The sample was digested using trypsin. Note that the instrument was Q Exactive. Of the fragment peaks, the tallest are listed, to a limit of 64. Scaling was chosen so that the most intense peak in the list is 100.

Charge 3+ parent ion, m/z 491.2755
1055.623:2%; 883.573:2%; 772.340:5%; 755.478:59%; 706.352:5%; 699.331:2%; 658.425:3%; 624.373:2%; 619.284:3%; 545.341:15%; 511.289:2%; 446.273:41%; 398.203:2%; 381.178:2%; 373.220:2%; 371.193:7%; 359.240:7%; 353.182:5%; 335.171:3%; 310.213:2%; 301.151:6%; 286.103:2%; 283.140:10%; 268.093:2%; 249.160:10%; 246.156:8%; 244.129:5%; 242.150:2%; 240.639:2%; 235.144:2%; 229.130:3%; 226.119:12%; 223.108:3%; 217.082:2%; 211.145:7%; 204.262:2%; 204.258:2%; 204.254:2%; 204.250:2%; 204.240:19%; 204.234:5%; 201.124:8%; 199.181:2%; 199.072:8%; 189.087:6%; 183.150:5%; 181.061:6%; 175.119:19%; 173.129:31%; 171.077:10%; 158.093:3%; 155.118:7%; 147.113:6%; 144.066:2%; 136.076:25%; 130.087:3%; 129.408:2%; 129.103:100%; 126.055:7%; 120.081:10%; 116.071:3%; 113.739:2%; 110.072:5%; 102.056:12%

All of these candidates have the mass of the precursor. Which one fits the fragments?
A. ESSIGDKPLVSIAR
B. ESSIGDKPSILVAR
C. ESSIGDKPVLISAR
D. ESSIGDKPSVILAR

ESSIGDKPLVSIAR, option A.

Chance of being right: 99%
Annotation: 102.056 is a(1), 158.093 is y(1)-NH3, 175.119 is y(1), 189.087 is a(2), 199.072 is b(2)-H2O, 217.082 is b(2), 229.130 is y(2)-NH3, 246.156 is y(2), 286.103 is b(3)-H2O, 301.151 is int. GDK, 310.213 is int. PLV, 359.240 is y(3), 398.203 is int. GDKP, 446.273 is y(4), 545.341 is y(5), 658.425 is y(6), 699.331 is b(7)-H2O, 755.478 is y(7), 883.573 is y(8), 1055.623 is y(10)